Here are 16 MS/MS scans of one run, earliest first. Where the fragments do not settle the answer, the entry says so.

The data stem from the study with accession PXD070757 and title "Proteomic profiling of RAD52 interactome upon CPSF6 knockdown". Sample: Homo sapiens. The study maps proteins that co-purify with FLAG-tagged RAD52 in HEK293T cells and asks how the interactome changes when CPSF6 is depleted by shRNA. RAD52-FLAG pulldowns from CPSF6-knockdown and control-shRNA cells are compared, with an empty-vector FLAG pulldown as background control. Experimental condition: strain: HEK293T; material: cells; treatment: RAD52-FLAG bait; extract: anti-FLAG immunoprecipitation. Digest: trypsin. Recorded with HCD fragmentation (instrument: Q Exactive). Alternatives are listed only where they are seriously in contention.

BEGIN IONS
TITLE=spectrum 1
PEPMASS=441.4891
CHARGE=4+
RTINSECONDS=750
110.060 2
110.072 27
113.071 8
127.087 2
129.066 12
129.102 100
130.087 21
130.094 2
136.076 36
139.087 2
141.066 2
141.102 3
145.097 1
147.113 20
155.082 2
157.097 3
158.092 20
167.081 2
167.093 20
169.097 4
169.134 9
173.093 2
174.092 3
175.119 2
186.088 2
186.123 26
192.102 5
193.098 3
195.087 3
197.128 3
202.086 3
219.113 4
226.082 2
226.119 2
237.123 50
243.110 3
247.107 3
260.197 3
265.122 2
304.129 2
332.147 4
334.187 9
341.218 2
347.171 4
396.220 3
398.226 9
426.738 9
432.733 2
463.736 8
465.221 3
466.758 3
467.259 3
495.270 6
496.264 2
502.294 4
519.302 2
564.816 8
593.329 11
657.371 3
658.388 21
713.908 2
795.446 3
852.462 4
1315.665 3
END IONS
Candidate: [Carbamidomethyl]-GATYGKPVHHGVNQLK
Match confidence: very low
Alternatives: GATYGKPVHH[Carbamidomethyl]GVNQLK (very low); GATYGKPVH[Carbamidomethyl]HGVNQLK (very low)
These differ only in where the modification sits.
Fragment matches for the first candidate: imm(H) (110.072), y1-H2O+ (129.102), y1-NH3+ (130.087), imm(Y) (136.076), y1+ (147.113), a2+ (158.092), b2+ (186.088), y2+ (260.197), int(HHG) (332.147), int(PVH) (334.187), y7++ (398.226), y8++ (466.758), y4+ (502.294), y10++ (564.816), y12++ (657.371), y6+ (658.388), y7+ (795.446)

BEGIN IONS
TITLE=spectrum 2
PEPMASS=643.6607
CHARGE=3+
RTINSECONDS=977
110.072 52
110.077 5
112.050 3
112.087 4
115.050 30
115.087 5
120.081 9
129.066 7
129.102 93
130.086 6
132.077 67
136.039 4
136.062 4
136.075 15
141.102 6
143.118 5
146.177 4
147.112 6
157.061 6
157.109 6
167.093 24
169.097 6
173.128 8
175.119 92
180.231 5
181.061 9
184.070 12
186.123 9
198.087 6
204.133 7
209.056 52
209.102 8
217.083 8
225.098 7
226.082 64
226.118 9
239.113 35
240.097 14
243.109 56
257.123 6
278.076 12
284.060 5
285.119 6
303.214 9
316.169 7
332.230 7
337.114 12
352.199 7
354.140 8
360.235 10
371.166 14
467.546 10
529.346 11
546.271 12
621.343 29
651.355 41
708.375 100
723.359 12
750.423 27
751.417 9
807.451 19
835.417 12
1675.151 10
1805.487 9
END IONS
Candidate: NQQITHANNTVSNFK[Carbamidomethyl]R
Match confidence: low
Alternatives: NQQITH[Carbamidomethyl]ANNTVSNFKR (very low)
These differ only in where the modification sits.
Fragment matches for the first candidate: imm(H) (110.072), imm(R-NH3) (112.087), imm(F) (120.081), y1-H2O+ (157.109), y1+ (175.119), int(HA) (209.102), b2-H2O+ (225.098), b2-NH3+ (226.082), int(TH) (239.113), b2+ (243.109), int(QQ) (257.123), int(ITH) (352.199), b3-NH3+ (354.140), y2+ (360.235), b3+ (371.166), y4+ (621.343), y5+ (708.375), y12++ (723.359), y6+ (807.451), y14-NH3++ (835.417)

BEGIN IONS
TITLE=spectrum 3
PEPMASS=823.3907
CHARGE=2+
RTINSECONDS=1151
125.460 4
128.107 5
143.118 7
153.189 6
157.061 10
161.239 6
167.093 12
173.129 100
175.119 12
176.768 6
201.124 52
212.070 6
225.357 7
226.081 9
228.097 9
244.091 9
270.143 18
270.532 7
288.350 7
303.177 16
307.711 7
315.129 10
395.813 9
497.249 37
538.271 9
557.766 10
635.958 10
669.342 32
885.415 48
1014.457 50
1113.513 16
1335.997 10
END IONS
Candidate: SLSSSAVESEATH[Carbamidomethyl]QR
Match confidence: moderate
Fragment matches: a2+ (173.129), y1+ (175.119), b2+ (201.124), b3-H2O+ (270.143), y2+ (303.177), y5+ (669.342), y7+ (885.415), y8+ (1014.457)

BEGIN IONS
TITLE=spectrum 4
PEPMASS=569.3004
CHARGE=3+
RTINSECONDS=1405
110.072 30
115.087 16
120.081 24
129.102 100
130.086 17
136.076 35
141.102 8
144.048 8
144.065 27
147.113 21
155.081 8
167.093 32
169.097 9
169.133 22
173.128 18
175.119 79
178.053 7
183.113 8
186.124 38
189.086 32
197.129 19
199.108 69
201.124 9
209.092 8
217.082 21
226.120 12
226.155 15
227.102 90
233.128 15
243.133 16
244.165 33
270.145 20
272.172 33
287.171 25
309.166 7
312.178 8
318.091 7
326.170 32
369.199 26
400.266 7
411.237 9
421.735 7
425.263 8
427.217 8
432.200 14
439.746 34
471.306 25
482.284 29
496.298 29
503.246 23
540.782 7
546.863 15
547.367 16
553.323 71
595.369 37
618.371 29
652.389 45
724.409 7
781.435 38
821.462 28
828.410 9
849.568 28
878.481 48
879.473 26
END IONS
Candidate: DTGKTPVEPEVAIH[Carbamidomethyl]R
Match confidence: moderate
Fragment matches: imm(H) (110.072), y1+ (175.119), a2+ (189.086), b2+ (217.082), int(TGK) (287.171), int(PVE) (326.170), y2+ (369.199), int(TPVE) (427.217), y7++ (439.746), y3+ (482.284), b5+ (503.246), y4+ (553.323), y5+ (652.389), y6+ (781.435), b8+ (828.410), y7+ (878.481)

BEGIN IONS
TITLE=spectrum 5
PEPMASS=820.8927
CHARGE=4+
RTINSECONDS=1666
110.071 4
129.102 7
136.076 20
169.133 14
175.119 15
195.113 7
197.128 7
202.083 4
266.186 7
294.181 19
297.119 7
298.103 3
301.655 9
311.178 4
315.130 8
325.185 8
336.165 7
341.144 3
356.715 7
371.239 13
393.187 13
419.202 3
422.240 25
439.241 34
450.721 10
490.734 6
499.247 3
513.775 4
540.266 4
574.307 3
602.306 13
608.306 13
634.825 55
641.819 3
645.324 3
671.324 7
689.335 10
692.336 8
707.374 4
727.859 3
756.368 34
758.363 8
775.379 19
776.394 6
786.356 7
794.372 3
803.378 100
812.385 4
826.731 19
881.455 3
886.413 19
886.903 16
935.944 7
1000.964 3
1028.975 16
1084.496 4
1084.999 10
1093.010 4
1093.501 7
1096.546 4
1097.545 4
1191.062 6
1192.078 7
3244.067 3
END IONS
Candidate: [Carbamidomethyl]-RPQYSNPPVQGEVMEGADNQGAGEQGRPVR
Match confidence: moderate
Fragment matches: imm(Y) (136.076), int(PV-CO) (169.133), y1+ (175.119), int(PP) (195.113), int(PV) (197.128), int(SN) (202.083), int(PPV) (294.181), int(QGE-H2O) (297.119), b4++ (301.655), b2+ (311.178), int(QGE) (315.130), int(PVQ) (325.185), b5-H2O++ (336.165), y6++ (356.715), y3+ (371.239), b6-H2O++ (393.187), int(PPVQ) (422.240), b3+ (439.241), b7++ (450.721), b8-NH3++ (490.734), b8++ (499.247), y10++ (513.775), b9-NH3++ (540.266), a4+ (574.307), b4+ (602.306), int(PPVQGE) (608.306), y12++ (634.825), b5-H2O+ (671.324), b5+ (689.335), y13++ (692.336), y14++ (727.859), y15++ (756.368), a6+ (775.379), b6-NH3+ (786.356), y23+++ (794.372), b6+ (803.378), b14-NH3++ (812.385), y24+++ (826.731), y8-NH3+ (881.455), y17++ (886.413), y18++ (935.944), y20++ (1028.975), y21-NH3++ (1084.496), y21++ (1093.010), b9+ (1096.546), b9+ iso1 (1097.545), y23++ (1191.062)

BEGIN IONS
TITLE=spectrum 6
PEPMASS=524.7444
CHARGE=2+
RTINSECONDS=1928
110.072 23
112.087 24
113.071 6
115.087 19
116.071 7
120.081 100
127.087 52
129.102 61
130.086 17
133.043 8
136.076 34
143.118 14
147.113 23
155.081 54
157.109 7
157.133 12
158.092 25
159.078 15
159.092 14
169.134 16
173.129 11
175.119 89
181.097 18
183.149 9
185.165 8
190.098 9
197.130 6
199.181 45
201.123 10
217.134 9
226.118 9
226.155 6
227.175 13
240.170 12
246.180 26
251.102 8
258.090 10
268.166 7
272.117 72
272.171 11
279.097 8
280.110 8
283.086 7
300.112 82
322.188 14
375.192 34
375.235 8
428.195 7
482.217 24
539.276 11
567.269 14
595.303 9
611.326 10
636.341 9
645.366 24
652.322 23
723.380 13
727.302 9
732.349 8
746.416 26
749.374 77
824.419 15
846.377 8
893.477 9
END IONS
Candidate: C[Pyro-carbamidomethyl]RPGIC[Carbamidomethyl]FR
Match confidence: moderate
Fragment matches: imm(R-NH3) (112.087), imm(F) (120.081), int(PG-CO) (127.087), imm(C(cam)) (133.043), int(PG) (155.081), y1-H2O+ (157.109), y1-NH3+ (158.092), y1+ (175.119), int(PGI) (268.166), a2+ (272.117), b2-NH3+ (283.086), b2+ (300.112), y2+ (322.188), y6++ (375.192), int(PGIC[Carbamidomethyl]) (428.195), y3+ (482.217), a5+ (539.276), b5+ (567.269), y4+ (595.303), y5+ (652.322), b6+ (727.302), y6-NH3+ (732.349), y6+ (749.374)

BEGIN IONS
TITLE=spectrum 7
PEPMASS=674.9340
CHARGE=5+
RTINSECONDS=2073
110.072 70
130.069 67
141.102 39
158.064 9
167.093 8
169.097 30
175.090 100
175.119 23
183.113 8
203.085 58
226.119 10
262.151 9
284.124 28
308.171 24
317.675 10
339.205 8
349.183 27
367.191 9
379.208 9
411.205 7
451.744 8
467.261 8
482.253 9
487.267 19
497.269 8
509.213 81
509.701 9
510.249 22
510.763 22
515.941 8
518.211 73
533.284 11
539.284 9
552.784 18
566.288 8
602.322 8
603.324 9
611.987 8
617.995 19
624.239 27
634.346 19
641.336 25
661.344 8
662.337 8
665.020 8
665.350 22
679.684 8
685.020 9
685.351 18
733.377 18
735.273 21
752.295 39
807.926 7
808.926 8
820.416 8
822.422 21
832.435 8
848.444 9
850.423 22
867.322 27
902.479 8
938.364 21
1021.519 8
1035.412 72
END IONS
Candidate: MALGHPQLQQVTSPSRPSHAVIPADQDC[Carbamidomethyl]SSR
Match confidence: very high
Fragment matches: imm(H) (110.072), int(PA-CO) (141.102), int(PA) (169.097), a2+ (175.090), y1+ (175.119), b2+ (203.085), int(PQ) (226.119), y2+ (262.151), int(PAD) (284.124), int(LGH) (308.171), int(PQL) (339.205), y3+ (349.183), int(ALGH) (379.208), int(PQLQ) (467.261), a5+ (482.253), y4+ (509.213), y9-NH3++ (509.701), b5+ (510.249), y9++ (518.211), b10++ (552.784), b11++ (602.322), y5+ (624.239), int(PSRPSH) (662.337), b19+++ (685.020), b19+++ iso1 (685.351), y6-NH3+ (735.273), y6+ (752.295), b8+ (848.444), y7+ (867.322), y8+ (938.364), y9+ (1035.412)

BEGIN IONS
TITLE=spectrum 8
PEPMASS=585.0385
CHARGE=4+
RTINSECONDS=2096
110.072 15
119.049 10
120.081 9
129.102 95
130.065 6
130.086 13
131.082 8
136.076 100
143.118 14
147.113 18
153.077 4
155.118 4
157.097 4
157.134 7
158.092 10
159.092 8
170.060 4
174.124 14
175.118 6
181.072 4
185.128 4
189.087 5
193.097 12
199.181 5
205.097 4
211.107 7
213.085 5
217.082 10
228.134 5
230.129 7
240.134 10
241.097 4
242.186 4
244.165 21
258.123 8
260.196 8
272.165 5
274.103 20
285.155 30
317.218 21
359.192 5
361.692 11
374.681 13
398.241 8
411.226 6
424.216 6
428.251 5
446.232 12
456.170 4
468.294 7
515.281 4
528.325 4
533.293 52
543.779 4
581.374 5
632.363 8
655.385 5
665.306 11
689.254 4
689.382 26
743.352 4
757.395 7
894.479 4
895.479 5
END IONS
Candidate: [Carbamidomethyl]-VQLKDGSYHEDVGYGVSEGLK
Match confidence: moderate
Fragment matches: imm(H) (110.072), a1+ (129.102), y1-NH3+ (130.086), imm(Y) (136.076), y1+ (147.113), b1+ (157.097), int(SE-CO) (189.087), int(SE) (217.082), y2-H2O+ (242.186), y2+ (260.196), int(SEG) (274.103), b2+ (285.155), y3+ (317.218), b3+ (398.241), y4-H2O+ (428.251), y9-H2O++ (446.232), y5-H2O+ (515.281), y5+ (533.293), y6+ (632.363), b11++ (665.306), y7+ (689.382), b13++ (743.352)

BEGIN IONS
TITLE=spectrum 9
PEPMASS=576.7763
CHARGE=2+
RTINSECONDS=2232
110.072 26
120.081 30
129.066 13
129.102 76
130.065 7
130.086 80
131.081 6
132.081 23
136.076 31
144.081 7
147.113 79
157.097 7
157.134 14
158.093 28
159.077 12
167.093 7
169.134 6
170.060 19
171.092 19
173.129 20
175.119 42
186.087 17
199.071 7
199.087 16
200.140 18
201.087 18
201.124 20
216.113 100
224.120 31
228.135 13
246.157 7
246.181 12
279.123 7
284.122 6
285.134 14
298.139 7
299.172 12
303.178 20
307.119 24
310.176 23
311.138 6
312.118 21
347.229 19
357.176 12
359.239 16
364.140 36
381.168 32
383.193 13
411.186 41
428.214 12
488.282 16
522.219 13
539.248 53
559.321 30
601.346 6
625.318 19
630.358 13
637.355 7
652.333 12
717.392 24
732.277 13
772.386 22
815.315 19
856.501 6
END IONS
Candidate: [Carbamidomethyl]-WHFYDTVK
Match confidence: low
Alternatives: WH[Carbamidomethyl]FYDTVK (very low)
These differ only in where the modification sits.
Fragment matches for the first candidate: imm(H) (110.072), imm(F) (120.081), y1-H2O+ (129.102), y1-NH3+ (130.086), imm(Y) (136.076), y1+ (147.113), a1+ (216.113), y2+ (246.181), y3+ (347.229), b2+ (381.168), y5+ (625.318), y6+ (772.386)

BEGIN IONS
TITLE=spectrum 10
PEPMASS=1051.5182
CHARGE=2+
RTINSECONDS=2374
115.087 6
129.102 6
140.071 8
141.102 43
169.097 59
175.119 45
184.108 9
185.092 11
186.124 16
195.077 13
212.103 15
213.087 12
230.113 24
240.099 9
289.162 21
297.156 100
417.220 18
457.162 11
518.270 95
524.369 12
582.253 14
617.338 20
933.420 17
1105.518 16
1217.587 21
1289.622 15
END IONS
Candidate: PAQTSDTLALNNQMVTQNR
Match confidence: high
Fragment matches: a2+ (141.102), b2+ (169.097), y1+ (175.119), int(QT-H2O) (212.103), int(QT) (230.113), y2+ (289.162), b3+ (297.156), y3+ (417.220), y4+ (518.270), b6-H2O+ (582.253), y5+ (617.338)

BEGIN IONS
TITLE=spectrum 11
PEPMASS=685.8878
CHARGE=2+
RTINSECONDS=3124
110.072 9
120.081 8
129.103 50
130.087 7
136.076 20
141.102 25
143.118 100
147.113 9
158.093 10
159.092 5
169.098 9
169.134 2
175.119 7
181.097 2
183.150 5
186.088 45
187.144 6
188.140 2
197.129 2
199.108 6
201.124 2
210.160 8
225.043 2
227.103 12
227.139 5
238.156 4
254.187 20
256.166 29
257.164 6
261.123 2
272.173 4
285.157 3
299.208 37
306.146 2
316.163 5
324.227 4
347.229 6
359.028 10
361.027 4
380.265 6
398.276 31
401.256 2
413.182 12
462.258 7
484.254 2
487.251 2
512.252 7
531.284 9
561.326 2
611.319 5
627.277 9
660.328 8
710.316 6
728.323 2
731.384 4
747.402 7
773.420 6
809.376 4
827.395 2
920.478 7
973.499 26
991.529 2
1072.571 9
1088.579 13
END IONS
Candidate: [Carbamidomethyl]-LKVPEWVDTVK
Match confidence: low
Alternatives: LK[Carbamidomethyl]VPEWVDTVK (very low)
These differ only in where the modification sits.
Fragment matches for the first candidate: y1-H2O+ (129.103), y1-NH3+ (130.087), a1+ (143.118), y1+ (147.113), imm(W) (159.092), b2+ (299.208), y3+ (347.229), b3-H2O+ (380.265), b3+ (398.276), int(PEW) (413.182), y4+ (462.258), y8++ (487.251), int(VPEW) (512.252), y5+ (561.326), int(PEWVD) (627.277), int(PEWVDT) (728.323), y6+ (747.402), y8+ (973.499), y9+ (1072.571)

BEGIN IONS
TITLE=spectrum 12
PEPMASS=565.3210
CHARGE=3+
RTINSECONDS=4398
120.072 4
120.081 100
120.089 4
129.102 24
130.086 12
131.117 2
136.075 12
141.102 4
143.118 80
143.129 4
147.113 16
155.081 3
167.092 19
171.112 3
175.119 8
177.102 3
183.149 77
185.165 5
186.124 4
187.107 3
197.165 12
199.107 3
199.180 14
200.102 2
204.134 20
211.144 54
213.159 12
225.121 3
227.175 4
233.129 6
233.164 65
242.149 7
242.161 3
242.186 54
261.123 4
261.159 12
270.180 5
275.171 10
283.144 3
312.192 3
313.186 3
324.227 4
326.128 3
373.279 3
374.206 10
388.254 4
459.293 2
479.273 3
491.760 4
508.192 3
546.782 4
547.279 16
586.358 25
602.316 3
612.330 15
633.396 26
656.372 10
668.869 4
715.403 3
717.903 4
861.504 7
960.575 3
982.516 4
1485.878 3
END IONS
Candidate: LFPLIQAM[Carbamidomethyl]HPTLAGK
Match confidence: low
Alternatives: LFPLIQAMH[Carbamidomethyl]PTLAGK (very low)
These differ only in where the modification sits.
Fragment matches for the first candidate: imm(F) (120.081), y1-H2O+ (129.102), y1-NH3+ (130.086), y1+ (147.113), y2-H2O+ (186.124), y2-NH3+ (187.107), y2+ (204.134), a2+ (233.164), int(LAG) (242.149), b2+ (261.159), y3+ (275.171), int(PTL) (312.192), int(IQA) (313.186), int(PLI) (324.227), y4+ (388.254), y9++ (491.760), y10-H2O++ (546.782), y10-NH3++ (547.279), y6+ (586.358), y11++ (612.330), y12++ (668.869), y9+ (982.516)

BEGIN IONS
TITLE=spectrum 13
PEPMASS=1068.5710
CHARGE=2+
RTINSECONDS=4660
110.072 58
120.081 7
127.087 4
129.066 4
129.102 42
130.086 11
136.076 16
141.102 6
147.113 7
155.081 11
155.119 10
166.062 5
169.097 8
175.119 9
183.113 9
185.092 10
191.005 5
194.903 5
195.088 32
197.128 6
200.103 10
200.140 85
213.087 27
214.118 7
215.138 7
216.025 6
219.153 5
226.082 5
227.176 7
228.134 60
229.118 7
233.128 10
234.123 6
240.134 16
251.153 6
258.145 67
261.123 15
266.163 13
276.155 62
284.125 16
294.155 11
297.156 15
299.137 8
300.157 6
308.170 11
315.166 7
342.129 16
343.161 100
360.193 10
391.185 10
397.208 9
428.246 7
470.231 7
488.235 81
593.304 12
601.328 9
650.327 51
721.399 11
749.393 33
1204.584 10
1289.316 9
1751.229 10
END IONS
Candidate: [Carbamidomethyl]-GIDIHGVPYVINVTLPDEK
Match confidence: moderate
Fragment matches: imm(H) (110.072), y1-H2O+ (129.102), y1-NH3+ (130.086), imm(Y) (136.076), y1+ (147.113), int(PD-CO) (185.092), int(HG) (195.088), int(VP) (197.128), a2+ (200.140), int(PD) (213.087), int(NV) (214.118), int(TL) (215.138), b2+ (228.134), int(ID) (229.118), int(PY-CO) (233.128), int(IH) (251.153), y2-H2O+ (258.145), int(PY) (261.123), y2+ (276.155), int(HGV) (294.155), int(IHG) (308.170), a3+ (315.166), int(PDE) (342.129), b3+ (343.161), int(VPY) (360.193), y3+ (391.185), y4+ (488.235), b5+ (593.304), b6+ (650.327), a7+ (721.399), b7+ (749.393)

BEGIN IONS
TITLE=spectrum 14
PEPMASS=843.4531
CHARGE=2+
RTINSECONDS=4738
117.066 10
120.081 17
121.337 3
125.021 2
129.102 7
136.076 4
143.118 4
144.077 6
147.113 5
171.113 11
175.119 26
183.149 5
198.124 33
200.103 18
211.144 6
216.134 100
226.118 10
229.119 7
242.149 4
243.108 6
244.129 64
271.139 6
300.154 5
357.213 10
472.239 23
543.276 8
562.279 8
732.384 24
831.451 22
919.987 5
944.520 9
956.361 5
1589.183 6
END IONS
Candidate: [Carbamidomethyl]-SVLDAAQIVGLNC[Carbamidomethyl]LR
Match confidence: moderate
Fragment matches: a1+ (117.066), int(GL-CO) (143.118), int(GL) (171.113), y1+ (175.119), int(AQ) (200.103), a2+ (216.134), b2-H2O+ (226.118), int(LD) (229.119), int(QI) (242.149), b2+ (244.129), int(AAQ) (271.139), int(LDA) (300.154), b3+ (357.213), b4+ (472.239), b5+ (543.276), y4+ (562.279), y6+ (732.384), y7+ (831.451), y8+ (944.520)

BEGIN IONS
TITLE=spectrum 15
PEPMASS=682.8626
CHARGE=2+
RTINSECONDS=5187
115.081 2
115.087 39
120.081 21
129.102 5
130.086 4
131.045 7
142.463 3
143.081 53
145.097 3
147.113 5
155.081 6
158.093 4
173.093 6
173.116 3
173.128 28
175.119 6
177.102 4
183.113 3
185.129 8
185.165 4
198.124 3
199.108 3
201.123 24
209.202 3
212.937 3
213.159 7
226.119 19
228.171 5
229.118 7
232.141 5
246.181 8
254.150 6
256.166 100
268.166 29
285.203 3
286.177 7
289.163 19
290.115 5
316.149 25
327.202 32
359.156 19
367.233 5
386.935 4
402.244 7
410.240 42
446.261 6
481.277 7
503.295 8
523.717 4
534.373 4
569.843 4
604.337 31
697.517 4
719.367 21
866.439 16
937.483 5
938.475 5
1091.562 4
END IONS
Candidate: [Carbamyl]-VLATAFDTTLGGR
Match confidence: high
Fragment matches: a1+ (115.087), imm(F) (120.081), b1+ (143.081), int(AT-CO) (145.097), int(AT-H2O) (155.081), y1-NH3+ (158.093), int(AT) (173.093), y1+ (175.119), int(LA) (185.129), a2+ (228.171), y2+ (232.141), b2+ (256.166), int(LAT-H2O) (268.166), int(LAT) (286.177), y3+ (289.163), b3+ (327.202), y4+ (402.244), b4-H2O+ (410.240), b5-H2O+ (481.277), y5+ (503.295), y6+ (604.337), y7+ (719.367), y8+ (866.439), y9+ (937.483), y11-H2O+ (1091.562)

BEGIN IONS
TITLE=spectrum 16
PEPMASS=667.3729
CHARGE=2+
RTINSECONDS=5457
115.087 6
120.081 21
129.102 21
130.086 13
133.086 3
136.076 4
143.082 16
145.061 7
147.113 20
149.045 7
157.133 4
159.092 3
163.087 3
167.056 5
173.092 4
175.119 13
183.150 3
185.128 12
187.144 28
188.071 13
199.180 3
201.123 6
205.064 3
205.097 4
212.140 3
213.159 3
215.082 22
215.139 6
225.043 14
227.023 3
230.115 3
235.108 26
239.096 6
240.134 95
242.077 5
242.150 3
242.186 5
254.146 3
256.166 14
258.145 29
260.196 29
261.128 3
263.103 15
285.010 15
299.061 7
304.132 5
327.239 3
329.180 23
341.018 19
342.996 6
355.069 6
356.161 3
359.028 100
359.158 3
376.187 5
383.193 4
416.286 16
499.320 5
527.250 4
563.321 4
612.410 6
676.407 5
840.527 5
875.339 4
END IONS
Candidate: [Carbamyl]-TLATDILM[Oxidation]GVLK
Match confidence: high
Fragment matches: y1-H2O+ (129.102), y1-NH3+ (130.086), b1+ (145.061), y1+ (147.113), b2-H2O+ (240.134), y2-H2O+ (242.186), b2+ (258.145), y2+ (260.196), int(M[Oxidation]GV) (304.132), b3+ (329.180), y4+ (416.286), y5-CH4SO+ (499.320), b5-H2O+ (527.250), y5+ (563.321), y6-CH4SO+ (612.410), y6+ (676.407)